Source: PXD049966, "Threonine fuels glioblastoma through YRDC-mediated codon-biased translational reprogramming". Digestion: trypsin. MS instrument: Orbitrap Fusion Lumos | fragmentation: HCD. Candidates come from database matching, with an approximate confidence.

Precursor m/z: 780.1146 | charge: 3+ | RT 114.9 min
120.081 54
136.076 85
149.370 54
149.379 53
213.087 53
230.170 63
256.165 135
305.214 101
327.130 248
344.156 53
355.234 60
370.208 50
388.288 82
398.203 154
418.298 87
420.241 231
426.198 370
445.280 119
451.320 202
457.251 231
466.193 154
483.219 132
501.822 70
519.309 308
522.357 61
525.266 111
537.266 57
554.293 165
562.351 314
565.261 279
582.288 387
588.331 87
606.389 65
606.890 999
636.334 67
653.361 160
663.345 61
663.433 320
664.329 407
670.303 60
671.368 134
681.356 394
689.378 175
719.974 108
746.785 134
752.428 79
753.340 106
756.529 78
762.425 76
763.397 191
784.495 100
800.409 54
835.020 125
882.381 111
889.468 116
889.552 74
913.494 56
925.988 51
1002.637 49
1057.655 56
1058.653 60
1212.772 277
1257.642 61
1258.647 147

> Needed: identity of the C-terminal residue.
That is arginine (R).

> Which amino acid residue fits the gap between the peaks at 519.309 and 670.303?
Spacing 150.994 -> cysteine (C) with trioxidation, residue mass 150.994.

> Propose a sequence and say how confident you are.
[+304.2071]-DVC[+47.9847]TELLPLIK[+304.2071]PQGR
Reliability: fairly high, 90%

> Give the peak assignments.
cleaved tag: 305.21
b1: 420.24
y5 2+: 445.28
y4: 457.25
y6 2+: 501.82
b2: 519.31
y8 2+: 606.89
y9 2+: 663.43
b3: 670.30
y10 2+: 719.97
b4-H2O: 753.34
int PLIK[+304.2071]: 756.53
y11 2+: 784.50
y12 2+: 835.02
b5-H2O: 882.38
y5: 889.55
y6: 1002.64
y8: 1212.77

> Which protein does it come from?
Carbonyl reductase [NADPH] 1 (CBR1, P16152), residues 120 to 134.

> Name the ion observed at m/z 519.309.
Peak m/z 519.309 -> b2: the first 2 residues (DV), charge 1+.

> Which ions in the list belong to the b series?
b1, b2 and b3.

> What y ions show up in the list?
y4, y5, y6, y8, y9, y10, y11 and y12.